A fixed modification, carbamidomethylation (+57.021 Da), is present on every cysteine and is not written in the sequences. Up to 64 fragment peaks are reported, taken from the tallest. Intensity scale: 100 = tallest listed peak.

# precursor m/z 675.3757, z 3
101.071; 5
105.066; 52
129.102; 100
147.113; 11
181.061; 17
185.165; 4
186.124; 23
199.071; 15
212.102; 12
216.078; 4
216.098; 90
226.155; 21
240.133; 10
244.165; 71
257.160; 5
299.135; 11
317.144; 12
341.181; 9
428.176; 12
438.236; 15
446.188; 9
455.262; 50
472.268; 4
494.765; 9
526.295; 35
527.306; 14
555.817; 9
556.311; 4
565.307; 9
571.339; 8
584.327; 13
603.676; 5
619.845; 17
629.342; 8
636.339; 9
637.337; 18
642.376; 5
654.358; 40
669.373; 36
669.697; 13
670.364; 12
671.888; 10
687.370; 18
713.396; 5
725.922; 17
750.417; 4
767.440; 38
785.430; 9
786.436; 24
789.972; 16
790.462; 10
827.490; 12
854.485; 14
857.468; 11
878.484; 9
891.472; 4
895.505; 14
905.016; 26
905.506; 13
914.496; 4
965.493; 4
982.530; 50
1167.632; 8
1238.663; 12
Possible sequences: {"SQTEKLVAGKSQIQAPNPK": "confident"}
PTMs: none; Formula: C87H150N26O29; Error: -0.5 ppm; Protein: Semenogelin-1 (SEMG1, P04279); Species: Homo sapiens
Matched peaks: 129.10 y1-H2O | 216.10 b2 | 244.17 y2 | 455.26 y4 | 982.53 y9 | 654.36 y6 | 767.44 y7 | 669.37 y13^2 | 526.30 y5 | 905.02 y17^2 | 786.44 b7 | 186.12 internal GK | 226.16 y2-H2O | 687.37 b6 | 637.34 y6-NH3 | 725.92 y14^2 | 619.85 y12^2 | 789.97 y15^2 | 199.07 b2-NH3 | 438.24 y4-NH3 | 895.51 y8 | 854.49 y16^2 | 584.33 y11^2 | 669.70 parent-NH3^3 | 428.18 b4-H2O | 212.10 internal PN | 317.14 b3 | 857.47 b8 | 299.14 b3-H2O | 147.11 y1 | 555.82 y10^2 | 565.31 b11^2 | 446.19 b4 | 785.43 b15^2 | 878.48 y8-NH3 | 341.18 y3-NH3 | 1167.63 y11 | 629.34 b12^2 | 257.16 internal AGK | 603.68 y17^3 | 101.07 Q immonium | 965.49 y9-NH3 | 750.42 y7-NH3 | 556.31 b11-H2O^2 | 914.50 b9

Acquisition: Sampled organism(s): Homo sapiens. Fragmentation technique: HCD.